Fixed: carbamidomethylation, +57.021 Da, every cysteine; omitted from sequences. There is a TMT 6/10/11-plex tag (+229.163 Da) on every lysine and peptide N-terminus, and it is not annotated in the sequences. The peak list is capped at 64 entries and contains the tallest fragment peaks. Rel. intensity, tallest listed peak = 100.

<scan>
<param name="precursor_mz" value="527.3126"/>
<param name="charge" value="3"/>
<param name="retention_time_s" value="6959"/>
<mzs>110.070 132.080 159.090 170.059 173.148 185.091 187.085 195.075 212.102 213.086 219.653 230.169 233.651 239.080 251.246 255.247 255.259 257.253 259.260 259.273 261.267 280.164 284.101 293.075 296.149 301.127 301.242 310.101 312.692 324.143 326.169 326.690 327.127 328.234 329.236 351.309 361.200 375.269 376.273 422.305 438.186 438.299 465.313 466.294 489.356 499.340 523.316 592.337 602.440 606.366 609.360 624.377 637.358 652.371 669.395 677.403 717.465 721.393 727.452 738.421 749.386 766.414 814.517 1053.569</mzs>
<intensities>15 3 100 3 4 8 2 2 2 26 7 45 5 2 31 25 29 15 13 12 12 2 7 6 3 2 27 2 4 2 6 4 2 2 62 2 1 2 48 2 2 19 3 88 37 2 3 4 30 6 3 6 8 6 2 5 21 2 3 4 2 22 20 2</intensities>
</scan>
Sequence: VHWNPDLLK, probability 99%
PTMs: only the fixed ones | Precursor error: -8.1 ppm | Explained intensity: 73% | Precursor neutral mass: 1578.916 Da
Fragment matches:
159.09	immonium W
466.29	b2
329.24	b1
376.27	y1
230.17	intact tag
489.36	y2
602.44	y3
301.24	a1
213.09	int PD
766.41	b4
717.47	y4
814.52	y5
438.30	a2
110.07	immonium H
185.09	int PD-CO
624.38	a3
652.37	b3
326.17	int PDL
233.65	b2^2
326.69	b3^2
738.42	a4
296.15	int HW-CO
212.10	int NP
438.19	int HWN
324.14	int HW
301.13	int WN
327.13	int NPD
749.39	b4-NH3

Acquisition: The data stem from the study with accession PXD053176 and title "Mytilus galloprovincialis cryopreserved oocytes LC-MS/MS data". The analysed material came from Mytilus galloprovincialis. Experimental condition: material: oocytes; multiplexed conditions: seawater control, DMSO 1.5 M, ethylene glycol 1.5 M, each cryoprotectant with flash freezing or monitored slow freezing; fraction: 7. The enzyme used for digestion was trypsin. Instrument | LTQ Orbitrap Elite.